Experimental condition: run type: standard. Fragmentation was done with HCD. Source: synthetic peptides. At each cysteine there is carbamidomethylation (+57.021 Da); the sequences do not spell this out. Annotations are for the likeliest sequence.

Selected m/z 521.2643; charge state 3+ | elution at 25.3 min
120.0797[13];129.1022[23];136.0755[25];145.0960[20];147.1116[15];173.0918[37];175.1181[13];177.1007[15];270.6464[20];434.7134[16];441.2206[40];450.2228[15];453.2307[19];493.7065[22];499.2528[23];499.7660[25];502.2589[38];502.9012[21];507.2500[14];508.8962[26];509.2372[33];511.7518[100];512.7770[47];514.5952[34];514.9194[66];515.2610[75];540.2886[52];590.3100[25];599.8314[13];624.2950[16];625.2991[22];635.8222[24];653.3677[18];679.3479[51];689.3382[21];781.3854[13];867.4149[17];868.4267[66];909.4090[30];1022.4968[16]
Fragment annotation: 120.08 (immonium F) | 175.12 (y1) | 177.10 (a2) | 270.65 (y4++) | 441.22 (y3) | 453.23 (y11+++) | 502.26 (y12+++) | 511.75 (b9++) | 515.26 (precursor-H2O+++) | 540.29 (y4) | 653.37 (y5) | 679.35 (y11++) | 909.41 (b8) | 1022.50 (b9)
Putative IDs:
* GFCDKSTLIVHER [90%]
Mods: only the fixed ones; Chemical formula: C67H108N20O21S; Theoretical neutral mass: 1560.7719 Da; Precursor mass error: -0.5 ppm; Intensity explained: 42%; Order not shown by the fragments: C3-L8, H11-E12